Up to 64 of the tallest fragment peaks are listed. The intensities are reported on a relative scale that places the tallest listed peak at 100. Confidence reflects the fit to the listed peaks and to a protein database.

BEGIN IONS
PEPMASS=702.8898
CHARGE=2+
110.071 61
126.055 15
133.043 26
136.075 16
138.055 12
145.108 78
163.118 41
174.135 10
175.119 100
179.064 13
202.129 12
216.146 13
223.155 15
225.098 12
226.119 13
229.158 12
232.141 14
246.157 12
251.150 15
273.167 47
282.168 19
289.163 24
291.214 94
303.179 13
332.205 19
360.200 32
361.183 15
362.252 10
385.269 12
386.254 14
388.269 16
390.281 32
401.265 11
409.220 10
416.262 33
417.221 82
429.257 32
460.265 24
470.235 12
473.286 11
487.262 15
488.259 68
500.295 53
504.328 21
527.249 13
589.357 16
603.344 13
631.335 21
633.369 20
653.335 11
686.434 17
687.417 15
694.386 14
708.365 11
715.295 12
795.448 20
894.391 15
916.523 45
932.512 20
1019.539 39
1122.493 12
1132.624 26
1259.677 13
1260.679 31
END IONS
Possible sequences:
1. [+144.1021]-GSAGAPSVENVK[+144.1021] isolated at M+1 [90%]
Modified residues: an iTRAQ 4-plex tag on the N-terminus and an iTRAQ 4-plex tag on K12 | Monoisotopic mass: 1402.7660 Da | Share of listed intensity explained: 37% | Backbone bonds with an ion: 9 of 11
Identified fragments: {"291.214": "y1", "390.281": "y2", "504.328": "y3", "633.369": "y4", "916.523": "y7", "202.129": "b1", "289.163": "b2", "360.200": "b3", "417.221": "b4", "488.259": "b5", "174.135": "a1", "332.205": "a3", "460.265": "a5", "226.119": "internal GAP", "527.249": "internal PSVEN", "145.108": "tag ion"}
Probably co-isolated: [+144.1021]-QISHLEQLHR (2+), giving y1 175.119, b2 386.254, b3 473.286, y6 795.448, y7 932.512, y8 1019.539, y9 1132.624

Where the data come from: Sampled organism(s): Mus musculus. Recorded for this sample: material: sperm; itraq mix: Cmtm4 knockout and wild type. For digestion, trypsin was used. Spectra from Q Exactive.